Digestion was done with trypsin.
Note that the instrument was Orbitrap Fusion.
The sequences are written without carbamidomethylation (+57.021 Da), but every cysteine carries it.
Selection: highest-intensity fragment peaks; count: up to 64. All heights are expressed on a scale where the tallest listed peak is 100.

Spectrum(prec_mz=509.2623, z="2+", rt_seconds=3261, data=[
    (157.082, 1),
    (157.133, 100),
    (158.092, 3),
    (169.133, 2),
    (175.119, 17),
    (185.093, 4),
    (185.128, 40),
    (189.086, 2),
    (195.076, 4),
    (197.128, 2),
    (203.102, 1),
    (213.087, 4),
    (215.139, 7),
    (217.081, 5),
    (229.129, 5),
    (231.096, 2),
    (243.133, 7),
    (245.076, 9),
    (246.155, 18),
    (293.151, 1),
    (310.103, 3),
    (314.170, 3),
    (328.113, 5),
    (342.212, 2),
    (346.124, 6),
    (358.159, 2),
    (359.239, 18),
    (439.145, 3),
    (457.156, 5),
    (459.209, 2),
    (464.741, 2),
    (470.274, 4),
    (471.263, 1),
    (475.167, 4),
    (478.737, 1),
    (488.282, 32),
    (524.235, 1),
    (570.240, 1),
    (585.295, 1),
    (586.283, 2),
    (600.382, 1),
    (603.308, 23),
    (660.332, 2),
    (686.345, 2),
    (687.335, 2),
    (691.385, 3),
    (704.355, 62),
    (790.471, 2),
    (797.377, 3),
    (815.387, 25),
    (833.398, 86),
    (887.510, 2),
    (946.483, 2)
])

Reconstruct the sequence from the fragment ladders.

The precursor is at m/z 509.2623, its charge is 2+, and its neutral mass is 1016.510 Da.

Starting from water plus a proton (19.018), the y series reads from the C-terminus:
y1 175.119: +156.101 = R
y2 246.155: +71.036 = A
y3 359.239: +113.084 = L/I
y4 488.282: +129.043 = E
y5 603.308: +115.026 = D
y6 704.355: +101.047 = T
y7 833.398: +129.043 = E
y8 946.483: +113.085 = L/I
The gap from the last y ion to the whole peptide (MH+) is 71.03, which corresponds to A

b series from the N-terminal end, starting value H+ (1.007):
b2 185.128: +184.121 = a gap (could be A + L/I, in either order)
b3 314.170: +129.042 = E

Peptide: ALETDEIAR | calculated mass: 1016.514 Da. Note that the steps do not separate L from I.

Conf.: confident, 99%
Explained peaks: 175.119: y1 +R, 246.155: y2 +A, 359.239: y3 +I, 488.282: y4 +E, 603.308: y5 +D, 704.355: y6 +T, 833.398: y7 +E, 946.483: y8 +L, 185.128: b2 +AL, 314.170: b3 +E, 158.092: y1-NH3, 229.129: y2-NH3, 342.212: y3-NH3, 470.274: y4-H2O, 585.295: y5-H2O, 586.283: y5-NH3, 293.151: y5-H2O²⁺, 686.345: y6-H2O, 687.335: y6-NH3, 815.387: y7-H2O, 464.741: y8-H2O²⁺, 157.133: a2, 189.086: internal TD-CO, 203.102: internal ET-CO, 213.087: internal ET-H2O, 215.139: internal LE-CO, 217.081: internal TD, 231.096: internal ET, 243.133: internal LE, 245.076: internal DE, 328.113: internal ETD-H2O, 346.124: internal ETD, 358.159: internal DEI, 459.209: internal LETD, 475.167: internal ETDE